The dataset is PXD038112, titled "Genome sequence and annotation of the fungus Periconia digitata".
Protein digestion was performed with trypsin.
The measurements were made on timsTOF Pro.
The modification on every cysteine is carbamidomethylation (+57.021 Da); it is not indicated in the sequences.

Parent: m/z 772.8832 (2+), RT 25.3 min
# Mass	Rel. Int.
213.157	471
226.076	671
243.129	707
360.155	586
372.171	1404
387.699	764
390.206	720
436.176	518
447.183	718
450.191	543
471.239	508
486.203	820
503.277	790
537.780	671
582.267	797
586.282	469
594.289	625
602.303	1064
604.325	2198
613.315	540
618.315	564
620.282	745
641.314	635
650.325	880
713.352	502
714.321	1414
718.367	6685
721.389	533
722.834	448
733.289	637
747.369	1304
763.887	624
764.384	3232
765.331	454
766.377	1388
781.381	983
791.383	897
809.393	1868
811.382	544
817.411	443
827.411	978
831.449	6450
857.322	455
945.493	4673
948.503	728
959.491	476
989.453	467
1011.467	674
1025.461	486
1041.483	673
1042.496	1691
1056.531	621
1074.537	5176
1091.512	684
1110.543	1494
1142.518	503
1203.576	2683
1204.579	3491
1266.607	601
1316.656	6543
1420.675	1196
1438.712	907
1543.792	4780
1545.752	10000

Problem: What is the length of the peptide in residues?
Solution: The peptide is 13 residues long.

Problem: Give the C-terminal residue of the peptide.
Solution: K = lysine.

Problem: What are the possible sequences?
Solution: EVLEENINTLQDK - 99%

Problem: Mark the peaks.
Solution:
y6	718.367
y11	1316.656
y7	831.449
y9	1074.537
y8	945.493
y10 isotope	1204.579
p-NH3++	764.384
y10	1203.576
y5	604.325
b7-H2O	809.393
b9	1042.496
b6	714.321
int. LEE	372.171
b7	827.411
y11-NH3++	650.325
b5-H2O	582.267
y4	503.277
p-H2O++	763.887
y9-H2O	1056.531
b11-NH3	1266.607
b4	471.239
b9-NH3	1025.461
int. VL	213.157